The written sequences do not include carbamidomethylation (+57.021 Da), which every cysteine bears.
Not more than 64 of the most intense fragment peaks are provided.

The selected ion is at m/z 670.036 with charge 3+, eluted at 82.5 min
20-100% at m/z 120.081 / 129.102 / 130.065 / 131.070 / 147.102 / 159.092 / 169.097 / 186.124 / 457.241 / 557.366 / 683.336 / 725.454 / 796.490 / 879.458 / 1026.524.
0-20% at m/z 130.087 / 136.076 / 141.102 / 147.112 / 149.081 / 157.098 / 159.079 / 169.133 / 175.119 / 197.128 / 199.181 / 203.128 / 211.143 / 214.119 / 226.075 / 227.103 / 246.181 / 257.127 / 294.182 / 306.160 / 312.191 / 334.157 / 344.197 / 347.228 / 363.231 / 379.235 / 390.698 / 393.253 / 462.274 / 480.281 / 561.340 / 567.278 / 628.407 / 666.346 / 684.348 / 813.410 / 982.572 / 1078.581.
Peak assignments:
mz,ion
159.092,Imm-W
725.454,y7+
120.081,Imm-F
557.366,y5+
796.490,y8+
683.336,b6+
1026.524,b9+
186.124,a2+
129.102,y1-H2O+
457.241,b4+
169.097,int AP
879.458,b8+
363.231,y7++
347.228,y3+
214.119,b2+
141.102,int AP-CO
628.407,y6+
197.128,int PV
169.133,int PV-CO
147.112,y1+
390.698,b7++
982.572,y9+
334.157,int FW
227.103,int PE
306.160,int FW-CO
480.281,int PAPLT
344.197,int PVF
312.191,int PLT
379.235,int PAPL
246.181,y2+
294.182,int PLT-H2O
211.143,int PL
130.087,y1-NH3+
Putative IDs:
1. NVKDPEPVFWAPAPLTVK [confident]
Explained intensity: 74%
Bond coverage: 13 of 17
From protein: Uncharacterized protein (LOC101243891, A0A3Q7GJN6)
Taxon: Solanum lycopersicum
Order taken from the database: N1-V2, K3-D4, P5-E6, P14-L15

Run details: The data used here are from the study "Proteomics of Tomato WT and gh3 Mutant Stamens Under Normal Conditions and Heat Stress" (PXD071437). This one is from Solanum lycopersicum. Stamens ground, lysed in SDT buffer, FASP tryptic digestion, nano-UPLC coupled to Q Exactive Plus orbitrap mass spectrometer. Sample details: strain: Micro-Tom; material: stamens from 10 mm floral buds. Digestion enzyme: trypsin.